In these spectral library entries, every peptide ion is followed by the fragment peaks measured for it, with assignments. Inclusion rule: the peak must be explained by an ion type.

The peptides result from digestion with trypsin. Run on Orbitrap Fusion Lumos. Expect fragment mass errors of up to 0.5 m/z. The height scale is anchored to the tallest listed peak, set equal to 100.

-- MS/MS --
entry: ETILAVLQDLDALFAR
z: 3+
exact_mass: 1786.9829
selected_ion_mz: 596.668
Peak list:
(120.04,35) "immonium F"
(157.11,16) "y1-H2O"
(175.12,22) "y1"
(229.13,24) "y2-NH3 or b4^2"
(246.21,18) "y2"
(326.16,30) "b3-H2O"
(344.27,25) "b3"
(393.22,56) "y3"
(394.23,16) "y3 iso1"
(439.31,28) "b4-H2O"
(506.25,38) "y4"
(510.30,44) "b5-H2O"
(528.31,30) "b5"
(577.31,64) "y5"
(578.48,29) "y5 iso1"
(609.36,31) "b6-H2O"
(627.37,34) "b6"
(692.36,100) "y6"
(693.37,48) "y6 iso1"
(805.44,35) "y7"
(806.46,16) "y7 iso1"
(920.46,43) "y8"
(1048.54,15) "y9"
Certainty: 0.99

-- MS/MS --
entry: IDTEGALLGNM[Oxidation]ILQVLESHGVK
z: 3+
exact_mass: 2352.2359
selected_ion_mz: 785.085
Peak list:
(129.16,50) "y1-H2O"
(147.19,41) "y1"
(201.14,58) "a2"
(229.19,100) "b2"
(312.19,39) "b3-H2O"
(330.21,48) "b3"
(440.24,39) "y4"
(527.33,73) "y5"
(569.31,42) "b6-H2O"
(587.25,68) "b6"
(656.38,80) "y6"
(769.42,100) "y7"
(771.08,69) "y14^2"
(795.50,46) "b8-H2O"
(827.54,93) "y15^2"
(868.52,91) "y8"
(884.02,74) "y16^2"
(996.55,85) "y9"
(1109.61,80) "y10"
Certainty: 0.99

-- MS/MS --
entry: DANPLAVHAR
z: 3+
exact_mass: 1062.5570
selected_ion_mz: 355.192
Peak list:
(110.22,17) "immonium H"
(159.14,79) "a2"
(169.13,12) "b2-H2O"
(175.21,34) "y1"
(187.20,26) "b2"
(192.22,17) "y3^2"
(246.24,25) "y2"
(277.27,17) "y5^2"
(333.83,11) "y6^2"
(366.23,11) "y3-NH3"
(382.26,15) "y7^2"
(383.19,36) "y3"
(436.28,10) "b9-H2O^2"
(482.34,33) "y4"
(553.32,100) "y5"
(554.28,20) "y5 iso1"
(666.46,41) "y6"
Certainty: 0.99